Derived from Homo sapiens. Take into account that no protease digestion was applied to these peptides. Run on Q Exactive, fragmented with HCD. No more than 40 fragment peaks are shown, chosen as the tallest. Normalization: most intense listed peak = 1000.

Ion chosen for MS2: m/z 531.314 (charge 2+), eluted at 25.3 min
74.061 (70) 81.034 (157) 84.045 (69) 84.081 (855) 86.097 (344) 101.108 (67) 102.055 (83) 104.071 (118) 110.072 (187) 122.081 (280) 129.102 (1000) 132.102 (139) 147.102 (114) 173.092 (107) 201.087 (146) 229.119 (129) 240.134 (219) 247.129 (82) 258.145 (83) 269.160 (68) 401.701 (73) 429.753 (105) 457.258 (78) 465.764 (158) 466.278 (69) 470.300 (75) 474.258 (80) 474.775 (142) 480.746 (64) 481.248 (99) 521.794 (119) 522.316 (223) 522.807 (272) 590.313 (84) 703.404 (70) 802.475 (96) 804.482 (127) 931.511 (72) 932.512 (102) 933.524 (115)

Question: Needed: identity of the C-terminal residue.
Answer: L/I, that is, leucine or isoleucine.

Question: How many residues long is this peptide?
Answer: A total of 9 residues.

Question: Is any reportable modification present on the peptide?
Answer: Modifications to report: none.

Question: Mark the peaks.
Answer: 132.102: y1, 247.129: y2, 804.482: y7, 933.524: y8, 258.145: b2, 465.764: b8 2+, 229.119: y2-H2O, 240.134: b2-H2O, 101.108: a1, 74.061: imm(T), 84.045: imm(E-H2O), 84.081: imm(K-NH3), 86.097: imm(L/I), 102.055: imm(E)

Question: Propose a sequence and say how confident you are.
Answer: KEKKLTSDL, probability 99%

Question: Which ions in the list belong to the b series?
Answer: b2 and b8.

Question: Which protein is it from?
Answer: Ribosome-binding protein 1 (RRBP1, Q9P2E9), residues 1355 to 1363.

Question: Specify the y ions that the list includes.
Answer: y1, y2, y7 and y8.

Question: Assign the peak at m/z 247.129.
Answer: The identity of the m/z 247.129 peak is y2: the last 2 residues (DL), charge 1+.